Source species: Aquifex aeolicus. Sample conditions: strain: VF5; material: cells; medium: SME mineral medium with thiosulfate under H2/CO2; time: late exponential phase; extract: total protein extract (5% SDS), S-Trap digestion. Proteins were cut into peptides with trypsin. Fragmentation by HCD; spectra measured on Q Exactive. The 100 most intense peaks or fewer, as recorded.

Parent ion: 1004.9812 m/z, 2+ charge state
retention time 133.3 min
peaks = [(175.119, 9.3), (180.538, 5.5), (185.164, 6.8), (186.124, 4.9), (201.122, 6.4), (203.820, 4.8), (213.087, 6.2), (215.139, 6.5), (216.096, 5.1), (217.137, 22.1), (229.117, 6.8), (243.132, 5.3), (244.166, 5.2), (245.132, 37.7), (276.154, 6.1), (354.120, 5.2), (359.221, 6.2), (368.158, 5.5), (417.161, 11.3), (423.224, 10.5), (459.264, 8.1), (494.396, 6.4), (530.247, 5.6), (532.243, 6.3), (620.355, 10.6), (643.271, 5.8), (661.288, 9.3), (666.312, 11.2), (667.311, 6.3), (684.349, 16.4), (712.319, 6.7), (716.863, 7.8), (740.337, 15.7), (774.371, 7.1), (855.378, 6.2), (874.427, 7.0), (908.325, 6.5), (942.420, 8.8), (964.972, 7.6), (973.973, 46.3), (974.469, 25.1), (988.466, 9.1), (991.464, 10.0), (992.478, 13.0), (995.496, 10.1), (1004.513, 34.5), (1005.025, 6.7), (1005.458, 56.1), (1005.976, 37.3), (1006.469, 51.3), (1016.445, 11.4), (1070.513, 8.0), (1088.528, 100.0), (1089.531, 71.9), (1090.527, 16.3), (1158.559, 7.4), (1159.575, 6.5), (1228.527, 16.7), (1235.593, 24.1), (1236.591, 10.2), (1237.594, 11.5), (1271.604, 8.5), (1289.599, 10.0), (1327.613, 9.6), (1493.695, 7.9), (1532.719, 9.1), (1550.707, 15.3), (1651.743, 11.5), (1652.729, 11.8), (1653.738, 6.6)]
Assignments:
ion	m/z
int(EV-CO)	201.12
int(IT)	215.14
a2	217.14
int(EV)	229.12
b2	245.13
y2	276.15
int(TGEE)	417.16
y3	423.22
b4	459.26
y5	666.31
y5 M+1	667.31
b7	774.37
y8	991.46
y9-H2O	1070.51
y9	1088.53
y9 M+1	1089.53
y9 M+2	1090.53
y10	1235.59
y10 M+1	1236.59
y10 M+2	1237.59
y12	1493.70
y13	1550.71
y14	1651.74
Candidate: MLITGEEFPPEVNEFEK
Match probability: 99%
Modifications: none
Molecular formula: C91H137N19O30S
Theoretical neutral mass: 2007.9499 Da
Precursor error: -1.0 ppm
Explained intensity: 42%
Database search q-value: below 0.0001
Source protein: Uncharacterized protein aq_928 (aq_928, O67071)
Measured neutral mass: 2007.948 Da